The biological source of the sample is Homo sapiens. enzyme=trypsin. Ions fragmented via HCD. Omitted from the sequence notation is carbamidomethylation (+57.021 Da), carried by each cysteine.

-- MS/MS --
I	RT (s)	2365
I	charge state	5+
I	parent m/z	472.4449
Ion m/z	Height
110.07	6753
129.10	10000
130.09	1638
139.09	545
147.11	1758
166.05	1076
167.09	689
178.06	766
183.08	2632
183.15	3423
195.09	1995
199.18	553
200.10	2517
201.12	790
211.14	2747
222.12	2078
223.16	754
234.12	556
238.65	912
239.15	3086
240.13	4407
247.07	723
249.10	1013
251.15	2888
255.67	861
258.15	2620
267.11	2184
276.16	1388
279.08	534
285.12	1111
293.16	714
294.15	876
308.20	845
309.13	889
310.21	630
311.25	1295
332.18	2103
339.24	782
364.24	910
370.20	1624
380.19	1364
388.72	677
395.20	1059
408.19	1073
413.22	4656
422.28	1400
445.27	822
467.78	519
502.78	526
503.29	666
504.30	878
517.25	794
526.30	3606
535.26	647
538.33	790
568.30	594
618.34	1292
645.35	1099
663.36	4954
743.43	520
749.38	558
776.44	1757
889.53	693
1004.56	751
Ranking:
1. AQKPLVGHNM[Oxidation]MMDLLHLHEK | 0.50
2. AQKPLVGHNMM[Oxidation]MDLLHLHEK | 0.40
3. AQKPLVGHNMMM[Oxidation]DLLHLHEK | 0.05
Positional isomers that this scan does not fully resolve.
Source protein: Poly(A)-specific ribonuclease PNLDC1 (PNLDC1, Q8NA58); Protein positions: 248-267; Neutral mass: 2357.188 Da
Peak assignments, taking the likeliest candidate: 129.10 = y1-H2O | 110.07 = imm. H | 663.36 = y5 | 413.22 = y3 | 526.30 = y4 | 183.15 = PL-CO internal | 251.15 = LH internal | 211.14 = PL internal | 183.08 = b2-NH3 | 258.15 = y2-H2O | 200.10 = b2 | 267.11 = HE internal | 332.18 = y5²⁺ | 195.09 = GH internal | 147.11 = y1 | 776.44 = y6 | 130.09 = y1-NH3 | 276.16 = y2 | 380.19 = LHE internal | 618.34 = PLVGHN internal | 645.35 = y5-H2O | 395.20 = y3-H2O | 249.10 = HE-H2O internal | 364.24 = LLH internal | 309.13 = GHN internal | 504.30 = PLVGH internal | 445.27 = y7²⁺ | 517.25 = HLHE internal | 538.33 = b5 | 339.24 = KPL internal | 223.16 = LH-CO internal | 1004.56 = y8 | 247.07 = MD internal | 889.53 = y7 | 167.09 = GH-CO internal | 388.72 = y6²⁺ | 310.21 = PLV internal | 568.30 = y9²⁺ | 279.08 = M[Oxidation]M internal | 502.78 = y8²⁺